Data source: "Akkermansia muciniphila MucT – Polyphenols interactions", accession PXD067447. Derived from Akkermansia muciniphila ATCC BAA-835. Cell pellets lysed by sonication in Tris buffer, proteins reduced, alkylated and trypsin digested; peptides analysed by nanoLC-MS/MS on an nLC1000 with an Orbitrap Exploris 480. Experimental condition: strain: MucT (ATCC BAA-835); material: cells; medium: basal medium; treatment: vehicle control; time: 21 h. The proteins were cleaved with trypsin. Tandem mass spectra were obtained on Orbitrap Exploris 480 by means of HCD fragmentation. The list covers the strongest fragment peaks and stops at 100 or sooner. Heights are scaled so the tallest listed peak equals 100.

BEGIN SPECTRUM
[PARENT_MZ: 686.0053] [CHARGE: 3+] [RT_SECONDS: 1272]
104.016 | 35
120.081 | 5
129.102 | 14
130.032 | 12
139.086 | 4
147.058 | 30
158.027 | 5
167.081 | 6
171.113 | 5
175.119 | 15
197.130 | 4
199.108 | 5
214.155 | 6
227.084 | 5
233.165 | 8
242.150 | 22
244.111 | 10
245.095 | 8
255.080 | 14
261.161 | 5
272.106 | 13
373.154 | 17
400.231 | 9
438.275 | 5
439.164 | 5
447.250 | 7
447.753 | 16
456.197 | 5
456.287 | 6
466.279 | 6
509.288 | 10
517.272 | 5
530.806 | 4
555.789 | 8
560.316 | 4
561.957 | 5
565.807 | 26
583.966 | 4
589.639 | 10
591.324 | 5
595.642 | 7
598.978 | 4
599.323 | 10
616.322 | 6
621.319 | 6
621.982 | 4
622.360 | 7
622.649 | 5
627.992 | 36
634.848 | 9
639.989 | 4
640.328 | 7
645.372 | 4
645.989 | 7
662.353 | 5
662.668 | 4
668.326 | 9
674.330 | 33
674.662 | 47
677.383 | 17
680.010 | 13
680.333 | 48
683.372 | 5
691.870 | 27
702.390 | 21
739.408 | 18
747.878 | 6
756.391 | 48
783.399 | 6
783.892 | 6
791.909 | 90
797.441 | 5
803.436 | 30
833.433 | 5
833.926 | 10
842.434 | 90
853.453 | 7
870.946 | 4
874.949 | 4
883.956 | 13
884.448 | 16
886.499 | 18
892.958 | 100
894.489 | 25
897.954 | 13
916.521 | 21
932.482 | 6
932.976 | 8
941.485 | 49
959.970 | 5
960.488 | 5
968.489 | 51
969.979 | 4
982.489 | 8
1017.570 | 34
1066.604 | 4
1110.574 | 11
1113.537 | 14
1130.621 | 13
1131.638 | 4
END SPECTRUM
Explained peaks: y1+ 175.119, y5+ 591.324, y8++ 466.279, y9++ 530.806, y11++ 634.848, y12++ 691.870, y13++ 756.391, y14++ 791.909, y15++ 842.434, y15+++ 561.957, y16++ 892.958, y16+++ 595.642, y17++ 941.485, y17+++ 627.992, b2+ 272.106, b3+ 373.154, y13-NH3++ 747.878, y14-NH3++ 783.399, y15-H2O++ 833.433, y15-NH3++ 833.926, y16-H2O++ 883.956, y16-NH3++ 884.448, y17-H2O++ 932.482, y17-NH3++ 932.976, a1+ 147.058, a2+ 244.111, p-H2O+++ 680.010, p-NH3+++ 680.333, internal-PT-CO 171.113, internal-PT 199.108
Top candidate: C(pam)PTTAENAHERLATLAMR
Reliability: 90%
Mods: propionamide on C1 | Molecular formula: C84H142N28O28S2 | Theoretical neutral mass: 2054.9990 Da | Bonds covered: 11 of 17 | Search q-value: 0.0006 | Species: Akkermansia muciniphila